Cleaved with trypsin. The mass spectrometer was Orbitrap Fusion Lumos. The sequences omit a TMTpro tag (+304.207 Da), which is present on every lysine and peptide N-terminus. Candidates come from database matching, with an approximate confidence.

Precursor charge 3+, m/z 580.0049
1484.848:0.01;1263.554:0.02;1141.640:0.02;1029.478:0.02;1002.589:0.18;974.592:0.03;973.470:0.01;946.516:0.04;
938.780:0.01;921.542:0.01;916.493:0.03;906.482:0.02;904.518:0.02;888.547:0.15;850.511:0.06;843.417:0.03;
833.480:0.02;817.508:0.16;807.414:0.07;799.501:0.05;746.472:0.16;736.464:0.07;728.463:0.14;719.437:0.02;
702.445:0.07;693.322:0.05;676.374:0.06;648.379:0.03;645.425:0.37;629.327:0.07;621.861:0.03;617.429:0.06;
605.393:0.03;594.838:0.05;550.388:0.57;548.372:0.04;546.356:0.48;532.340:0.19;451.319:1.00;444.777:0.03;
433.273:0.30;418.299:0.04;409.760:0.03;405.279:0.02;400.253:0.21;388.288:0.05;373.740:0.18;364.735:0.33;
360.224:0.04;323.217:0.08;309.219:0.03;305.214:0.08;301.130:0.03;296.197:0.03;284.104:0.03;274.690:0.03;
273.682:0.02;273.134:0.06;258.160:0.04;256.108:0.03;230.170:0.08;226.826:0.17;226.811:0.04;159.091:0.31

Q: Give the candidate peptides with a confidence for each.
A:
* QGWMVLNGPK	confident

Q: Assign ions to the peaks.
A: y1 +K (451.319); y2 +P (548.372); y2++ (274.690); y3 +G (605.393); y4 +N (719.437); y4++ (360.224); b1 +Q (433.273); b3 +GW (676.374); b4 +M (807.414); b5 +V (906.482); a1 (405.279); a3 (648.379); imm(W) (159.091); tag ion (305.214)
Probably co-isolated: LNIGEDVEEM(ox)LR, 3+, precursor 579.97. Ions: b2 (532.340); b3 (645.425); y5 (693.322); b4 (702.445); b6 (946.516)